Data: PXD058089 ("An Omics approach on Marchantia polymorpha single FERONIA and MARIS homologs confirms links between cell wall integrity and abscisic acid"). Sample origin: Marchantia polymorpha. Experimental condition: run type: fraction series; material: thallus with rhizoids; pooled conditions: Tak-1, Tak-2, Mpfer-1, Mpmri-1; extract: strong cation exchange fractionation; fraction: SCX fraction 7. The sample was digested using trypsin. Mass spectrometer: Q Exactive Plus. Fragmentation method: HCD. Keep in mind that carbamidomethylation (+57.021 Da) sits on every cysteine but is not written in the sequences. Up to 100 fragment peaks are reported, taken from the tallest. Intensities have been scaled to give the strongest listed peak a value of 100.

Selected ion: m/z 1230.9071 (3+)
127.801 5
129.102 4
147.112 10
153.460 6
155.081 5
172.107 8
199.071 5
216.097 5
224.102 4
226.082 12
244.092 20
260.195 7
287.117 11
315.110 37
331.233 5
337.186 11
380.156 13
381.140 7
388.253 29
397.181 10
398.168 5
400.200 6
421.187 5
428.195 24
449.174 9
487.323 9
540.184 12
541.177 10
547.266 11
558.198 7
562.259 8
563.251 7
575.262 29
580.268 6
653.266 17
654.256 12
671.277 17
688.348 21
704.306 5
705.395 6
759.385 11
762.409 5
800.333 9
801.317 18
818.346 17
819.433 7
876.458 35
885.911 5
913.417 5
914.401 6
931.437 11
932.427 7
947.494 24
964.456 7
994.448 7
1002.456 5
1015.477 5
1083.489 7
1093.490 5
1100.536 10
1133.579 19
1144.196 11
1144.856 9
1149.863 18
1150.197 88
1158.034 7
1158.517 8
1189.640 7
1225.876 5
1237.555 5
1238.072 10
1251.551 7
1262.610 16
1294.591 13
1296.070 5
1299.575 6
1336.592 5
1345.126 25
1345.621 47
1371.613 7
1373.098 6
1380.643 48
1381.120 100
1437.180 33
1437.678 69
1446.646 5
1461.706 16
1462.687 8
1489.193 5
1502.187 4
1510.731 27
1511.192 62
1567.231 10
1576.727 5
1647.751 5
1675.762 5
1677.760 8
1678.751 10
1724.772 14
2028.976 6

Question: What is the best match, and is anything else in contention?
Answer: ENPGCLFIATNCDAVTHLTDAQEWAGGGSMVGAIK
Confidence in the match: 0.99

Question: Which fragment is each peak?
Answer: y1-H2O at 129.102, y1 at 147.112, PG internal at 155.081, a2 at 216.097, b2-H2O at 226.082, b2 at 244.092, y2 at 260.195, PGC internal at 315.110, y3 at 331.233, b4-H2O at 380.156, b4-NH3 at 381.140, y4 at 388.253, b4 at 398.168, CLF internal at 421.187, PGCL internal at 428.195, y5 at 487.323, b5-H2O at 540.184, b5-NH3 at 541.177, b5 at 558.198, PGCLF internal at 575.262, b6-H2O at 653.266, b6-NH3 at 654.256, b6 at 671.277, PGCLFI internal at 688.348, y7 at 705.395, y8 at 762.409, b7-H2O at 800.333, b7-NH3 at 801.317, b7 at 818.346, y9 at 819.433, y10 at 876.458, b8-H2O at 913.417, b8-NH3 at 914.401, b8 at 931.437, y11 at 947.494, y19++ at 964.456, b9 at 1002.456, y12 at 1133.579, y24++ at 1237.555, y13 at 1262.610, y25++ at 1294.591, y26-NH3++ at 1336.592, y26++ at 1345.126, y26++ isotope at 1345.621, y27-H2O++ at 1371.613, y27++ at 1380.643, y28++ at 1437.180, y28++ isotope at 1437.678, y15 at 1461.706, y29-NH3++ at 1502.187, y29++ at 1510.731, y30++ at 1567.231, y16 at 1576.727, y32++ at 1675.762, y17 at 1677.760, y17 isotope at 1678.751, y20 at 2028.976

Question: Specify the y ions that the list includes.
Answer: y1, y2, y3, y4, y5, y7, y8, y9, y10, y11, y12, y13, y15, y16, y17, y19, y20, y24, y25, y26, y27, y28, y29, y30 and y32.